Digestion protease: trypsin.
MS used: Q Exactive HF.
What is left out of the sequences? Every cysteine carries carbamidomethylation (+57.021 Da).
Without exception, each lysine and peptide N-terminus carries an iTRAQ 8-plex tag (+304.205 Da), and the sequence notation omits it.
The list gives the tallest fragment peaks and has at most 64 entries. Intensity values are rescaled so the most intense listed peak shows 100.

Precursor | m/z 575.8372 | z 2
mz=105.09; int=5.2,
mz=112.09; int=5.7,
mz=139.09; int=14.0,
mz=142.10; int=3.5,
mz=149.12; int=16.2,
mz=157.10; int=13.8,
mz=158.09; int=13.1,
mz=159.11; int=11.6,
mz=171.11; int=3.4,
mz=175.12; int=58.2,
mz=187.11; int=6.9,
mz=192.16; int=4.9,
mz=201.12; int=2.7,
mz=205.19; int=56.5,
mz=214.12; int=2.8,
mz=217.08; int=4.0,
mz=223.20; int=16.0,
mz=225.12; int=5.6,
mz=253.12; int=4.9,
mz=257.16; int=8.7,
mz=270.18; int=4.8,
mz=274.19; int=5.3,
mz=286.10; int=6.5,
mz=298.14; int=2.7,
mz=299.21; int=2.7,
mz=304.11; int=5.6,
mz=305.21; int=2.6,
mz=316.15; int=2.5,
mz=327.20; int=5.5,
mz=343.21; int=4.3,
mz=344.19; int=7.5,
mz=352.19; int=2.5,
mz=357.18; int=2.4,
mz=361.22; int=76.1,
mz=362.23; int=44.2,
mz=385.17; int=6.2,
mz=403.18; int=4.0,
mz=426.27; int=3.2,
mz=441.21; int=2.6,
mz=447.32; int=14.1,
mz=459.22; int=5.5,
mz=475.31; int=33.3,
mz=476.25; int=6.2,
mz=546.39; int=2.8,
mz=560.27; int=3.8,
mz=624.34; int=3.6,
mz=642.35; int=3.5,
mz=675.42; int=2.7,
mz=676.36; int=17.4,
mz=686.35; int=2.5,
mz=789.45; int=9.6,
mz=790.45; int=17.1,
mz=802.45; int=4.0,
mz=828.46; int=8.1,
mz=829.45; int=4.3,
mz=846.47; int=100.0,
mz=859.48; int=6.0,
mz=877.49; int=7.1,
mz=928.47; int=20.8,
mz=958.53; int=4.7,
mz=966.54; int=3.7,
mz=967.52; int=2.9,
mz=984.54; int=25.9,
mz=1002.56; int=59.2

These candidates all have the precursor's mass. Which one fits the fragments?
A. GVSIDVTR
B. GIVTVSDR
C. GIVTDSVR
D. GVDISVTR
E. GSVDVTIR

Option: C; peptide: GIVTDSVR. b and y ions with a match: 3 for A, 7 for B, 11 for C, 3 for D and 3 for E.

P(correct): 99%
Fragment annotation: [(175.12, "y1 +R"), (274.19, "y2 +V"), (361.22, "y3 +S"), (476.25, "y4 +D"), (676.36, "y6 +VT"), (789.45, "y7 +I"), (362.23, "b1 +G"), (475.31, "b2 +I"), (675.42, "b4 +VT"), (790.45, "b5 +D"), (877.49, "b6 +S"), (158.09, "y1-NH3"), (257.16, "y2-NH3"), (343.21, "y3-H2O"), (344.19, "y3-NH3"), (459.22, "y4-NH3"), (560.27, "y5-NH3"), (859.48, "b6-H2O"), (447.32, "a2"), (546.39, "a3"), (159.11, "internal-SV-CO"), (187.11, "internal-SV"), (201.12, "internal-VT"), (217.08, "internal-TD"), (286.10, "internal-TDS-H2O"), (298.14, "internal-VTD-H2O"), (304.11, "internal-TDS"), (316.15, "internal-VTD"), (403.18, "internal-VTDS"), (112.09, "immonium R-NH3")]